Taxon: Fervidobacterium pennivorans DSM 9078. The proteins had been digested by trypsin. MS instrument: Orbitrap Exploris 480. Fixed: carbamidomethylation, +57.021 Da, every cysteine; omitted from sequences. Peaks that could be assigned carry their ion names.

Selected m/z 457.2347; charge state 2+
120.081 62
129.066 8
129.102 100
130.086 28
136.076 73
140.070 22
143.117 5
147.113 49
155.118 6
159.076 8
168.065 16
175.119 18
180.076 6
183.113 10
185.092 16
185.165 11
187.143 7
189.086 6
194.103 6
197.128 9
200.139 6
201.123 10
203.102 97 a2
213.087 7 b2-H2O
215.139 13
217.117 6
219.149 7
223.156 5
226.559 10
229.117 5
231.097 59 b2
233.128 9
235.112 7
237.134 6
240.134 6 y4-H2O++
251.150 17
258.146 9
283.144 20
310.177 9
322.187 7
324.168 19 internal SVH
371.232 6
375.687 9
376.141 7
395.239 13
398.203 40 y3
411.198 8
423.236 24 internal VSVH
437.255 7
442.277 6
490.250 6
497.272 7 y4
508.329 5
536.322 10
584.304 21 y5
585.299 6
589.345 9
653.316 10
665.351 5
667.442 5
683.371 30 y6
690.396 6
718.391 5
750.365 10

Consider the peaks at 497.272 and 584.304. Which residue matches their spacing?
With a residue mass of 87.032, serine (S) matches the gap of 87.032.

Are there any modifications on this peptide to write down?
Modifications to report: none.

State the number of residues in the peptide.
Residues: 8.

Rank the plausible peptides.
{"TEVSVHLE": "high, 99%"}

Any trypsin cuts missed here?
No.

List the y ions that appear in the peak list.
y3, y4, y5 and y6.

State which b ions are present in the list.
b2.

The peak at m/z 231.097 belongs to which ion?
m/z 231.097 corresponds to b2, i.e. the first 2 residues (TE), charge 1+.